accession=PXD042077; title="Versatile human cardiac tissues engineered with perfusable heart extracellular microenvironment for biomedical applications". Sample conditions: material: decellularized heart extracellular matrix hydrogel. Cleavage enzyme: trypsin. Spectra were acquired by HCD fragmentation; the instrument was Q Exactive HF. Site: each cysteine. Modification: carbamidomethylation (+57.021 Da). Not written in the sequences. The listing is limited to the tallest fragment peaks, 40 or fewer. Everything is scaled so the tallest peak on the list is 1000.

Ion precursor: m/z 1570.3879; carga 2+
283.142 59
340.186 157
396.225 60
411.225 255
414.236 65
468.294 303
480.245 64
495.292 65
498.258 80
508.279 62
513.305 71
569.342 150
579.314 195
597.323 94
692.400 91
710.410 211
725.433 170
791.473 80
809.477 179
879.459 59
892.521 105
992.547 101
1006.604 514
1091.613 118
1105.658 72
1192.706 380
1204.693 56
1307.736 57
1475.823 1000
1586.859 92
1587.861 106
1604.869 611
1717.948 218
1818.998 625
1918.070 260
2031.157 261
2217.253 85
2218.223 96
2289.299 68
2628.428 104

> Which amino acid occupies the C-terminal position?
Arginine, i.e. R.

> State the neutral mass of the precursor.
The m/z less the proton mass (1.00728), all multiplied by 2, is 3138.761 Da.

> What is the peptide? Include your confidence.
IVGGSVPLEASVLVTIEPADSVPALGVTPPVR
Estimated confidence: 99%

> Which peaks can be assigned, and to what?
340.19 int PLE, 396.23 b5-H2O, 411.23 int PLEA, 414.24 b5, 468.29 y4, 495.29 b6-H2O, 498.26 int PLEAS, 513.31 b6, 569.34 y5, 597.32 int PLEASV, 725.43 y7, 892.52 y9-NH3, 992.55 b11-H2O, 1006.60 y10, 1091.61 b12-H2O, 1192.71 y12, 1204.69 b13-H2O, 1307.74 y13, 1475.82 y15, 1586.86 y16-H2O, 1587.86 y16-H2O 13C, 1604.87 y16, 1717.95 y17, 1819.00 y18, 1918.07 y19, 2031.16 y20, 2217.25 y22